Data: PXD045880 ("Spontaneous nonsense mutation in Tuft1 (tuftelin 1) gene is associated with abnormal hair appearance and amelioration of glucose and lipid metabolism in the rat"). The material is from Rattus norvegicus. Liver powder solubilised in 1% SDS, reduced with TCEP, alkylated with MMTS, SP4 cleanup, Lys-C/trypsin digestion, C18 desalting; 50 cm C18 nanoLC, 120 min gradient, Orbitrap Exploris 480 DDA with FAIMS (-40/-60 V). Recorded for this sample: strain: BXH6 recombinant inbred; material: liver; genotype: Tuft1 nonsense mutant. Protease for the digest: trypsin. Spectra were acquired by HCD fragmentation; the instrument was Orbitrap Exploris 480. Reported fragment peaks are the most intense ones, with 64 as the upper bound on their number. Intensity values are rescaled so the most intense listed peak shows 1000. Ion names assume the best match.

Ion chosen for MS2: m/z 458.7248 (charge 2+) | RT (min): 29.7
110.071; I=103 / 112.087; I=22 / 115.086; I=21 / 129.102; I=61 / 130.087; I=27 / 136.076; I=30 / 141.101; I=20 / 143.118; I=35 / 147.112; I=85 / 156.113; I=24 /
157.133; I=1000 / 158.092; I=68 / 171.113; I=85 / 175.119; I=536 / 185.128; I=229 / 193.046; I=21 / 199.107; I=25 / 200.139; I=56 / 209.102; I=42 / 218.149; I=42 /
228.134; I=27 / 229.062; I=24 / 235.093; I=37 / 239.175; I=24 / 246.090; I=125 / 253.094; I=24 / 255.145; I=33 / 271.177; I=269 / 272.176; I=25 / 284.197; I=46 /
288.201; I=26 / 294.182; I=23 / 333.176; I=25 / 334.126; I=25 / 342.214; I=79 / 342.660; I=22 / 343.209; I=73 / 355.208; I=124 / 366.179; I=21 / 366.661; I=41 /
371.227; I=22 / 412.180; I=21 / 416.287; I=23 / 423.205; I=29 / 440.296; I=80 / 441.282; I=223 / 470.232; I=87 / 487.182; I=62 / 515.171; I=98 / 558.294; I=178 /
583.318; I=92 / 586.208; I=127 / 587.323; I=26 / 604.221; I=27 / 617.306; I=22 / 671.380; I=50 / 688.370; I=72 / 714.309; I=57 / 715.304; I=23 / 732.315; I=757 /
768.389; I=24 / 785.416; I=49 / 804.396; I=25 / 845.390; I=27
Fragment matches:
147.112	y1
218.149	y2
355.208	y3
470.232	y4
583.318	y5
732.315	y6
366.661	y6++
423.205	y7++
185.128	b2
334.126	b3
129.102	y1-H2O
130.087	y1-NH3
200.139	y2-H2O
714.309	y6-H2O
157.133	a2
209.102	int. HA
253.094	int. DH
366.179	int. LDH
515.171	int. C(+45.99)LDH
110.071	imm H
Sequence: AIC(+45.99)LDHAK
Probability: 0.99
Also possible: none close
Mods: methylthio (MMTS) blocking on C3 | Matched intensity: 52% | Measured neutral mass: 915.435 Da | Order not shown by the fragments: none